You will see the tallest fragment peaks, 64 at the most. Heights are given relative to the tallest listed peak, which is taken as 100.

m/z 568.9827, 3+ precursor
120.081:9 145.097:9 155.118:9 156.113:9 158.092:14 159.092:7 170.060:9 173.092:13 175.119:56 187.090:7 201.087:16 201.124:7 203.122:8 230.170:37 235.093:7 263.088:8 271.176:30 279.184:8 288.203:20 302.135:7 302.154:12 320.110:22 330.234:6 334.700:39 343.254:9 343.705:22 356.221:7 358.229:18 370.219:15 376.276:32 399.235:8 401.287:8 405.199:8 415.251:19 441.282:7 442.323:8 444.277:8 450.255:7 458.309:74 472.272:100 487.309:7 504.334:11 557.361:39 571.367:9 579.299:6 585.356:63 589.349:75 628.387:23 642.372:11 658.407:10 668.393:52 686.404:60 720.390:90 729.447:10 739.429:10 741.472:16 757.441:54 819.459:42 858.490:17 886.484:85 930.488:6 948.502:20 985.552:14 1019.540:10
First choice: (tmt)-QGGITAEVMMGILR
Confidence: very strong, 99%
Mods: a TMT 6/10/11-plex tag on the N-terminus
Precursor mass error: -0.2 ppm
Backbone bonds with an ion: 13 of 13
Protein match: Secernin-2 (SCRN2, Q96FV2)
Protein positions: 257-270
Peak assignments:
y1 175.119
y2 288.203
y3 401.287
y4 458.309
y5 589.349
y6 720.390
y7 819.459
y8 948.502
y9 1019.540
b1 358.229
b2 415.251
b3 472.272
b4 585.356
b5 686.404
b6 757.441
b7 886.484
b8 985.552
y1-NH3 158.092
y2-NH3 271.176
y4-NH3 441.282
y8-H2O 930.488
b5-H2O 668.393
b6-H2O 739.429
a1 330.234
a3 444.277
a4 557.361
a5 658.407
a6 729.447
a7 858.490
internal TA-CO 145.097
internal TA 173.092
internal AE 201.087
internal MM-CO 235.093
internal MM 263.088
internal TAE 302.135
internal MGI 302.154
internal MMG 320.110
intact tag 230.170

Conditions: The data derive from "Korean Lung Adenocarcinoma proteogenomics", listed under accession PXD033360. The sample was taken from Homo sapiens. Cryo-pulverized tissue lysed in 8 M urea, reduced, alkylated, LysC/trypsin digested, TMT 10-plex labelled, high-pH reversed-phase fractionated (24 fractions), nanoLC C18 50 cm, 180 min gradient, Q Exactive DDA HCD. Recorded for this sample: material: lung tissue; clinical group: never-smoker lung adenocarcinoma without EGFR or ALK alteration; extract: tryptic peptides, high-pH reversed-phase fraction, global proteome; fraction: 10. Peptides were produced with trypsin as the protease. Note that the data were acquired on Q Exactive with HCD fragmentation.